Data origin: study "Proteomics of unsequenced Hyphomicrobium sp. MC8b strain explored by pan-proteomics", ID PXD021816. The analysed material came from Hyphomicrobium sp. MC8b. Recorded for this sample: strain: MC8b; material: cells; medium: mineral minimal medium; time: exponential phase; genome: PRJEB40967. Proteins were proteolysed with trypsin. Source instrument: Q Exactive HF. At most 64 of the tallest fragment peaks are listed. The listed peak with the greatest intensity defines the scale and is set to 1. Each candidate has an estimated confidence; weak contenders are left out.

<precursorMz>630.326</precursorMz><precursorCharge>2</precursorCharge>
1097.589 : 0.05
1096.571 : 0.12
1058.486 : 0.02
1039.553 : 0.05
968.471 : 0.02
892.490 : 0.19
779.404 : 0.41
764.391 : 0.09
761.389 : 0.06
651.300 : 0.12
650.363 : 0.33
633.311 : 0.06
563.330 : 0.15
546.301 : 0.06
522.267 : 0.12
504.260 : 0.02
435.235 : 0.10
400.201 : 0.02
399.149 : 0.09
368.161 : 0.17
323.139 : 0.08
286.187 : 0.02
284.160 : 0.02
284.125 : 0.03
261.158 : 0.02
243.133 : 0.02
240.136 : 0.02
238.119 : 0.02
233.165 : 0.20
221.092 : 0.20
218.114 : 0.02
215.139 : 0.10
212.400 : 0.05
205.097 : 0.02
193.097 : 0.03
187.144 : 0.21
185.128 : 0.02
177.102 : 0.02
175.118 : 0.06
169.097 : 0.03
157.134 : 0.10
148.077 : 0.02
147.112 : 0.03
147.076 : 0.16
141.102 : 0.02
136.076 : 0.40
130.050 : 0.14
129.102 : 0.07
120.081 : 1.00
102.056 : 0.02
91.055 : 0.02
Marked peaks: 147.112 = y1 +K, 563.330 = y4 +PYR, 650.363 = y5 +S, 779.404 = y6 +E, 892.490 = y7 +I, 1039.553 = y8 +F, 1096.571 = y9 +G, 221.092 = b2 +YG, 368.161 = b3 +F, 129.102 = y1-18, 286.187 = y2-17, 546.301 = y4-17, 761.389 = y6-18, 193.097 = a2, 177.102 = int. GF-28, 205.097 = int. GF, 215.139 = int. IE-28, 233.165 = int. FI-28, 243.133 = int. IE, 261.158 = int. FI, 504.260 = int. SPYR, 102.056 = immonium E, 120.081 = immonium F, 136.076 = immonium Y
Peptide candidates:
- YGFIESPYRK [99%]
Mods: none
Intensity explained: 68%
Bonds covered: 7 of 9
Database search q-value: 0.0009
Precursor neutral mass: 1258.637 Da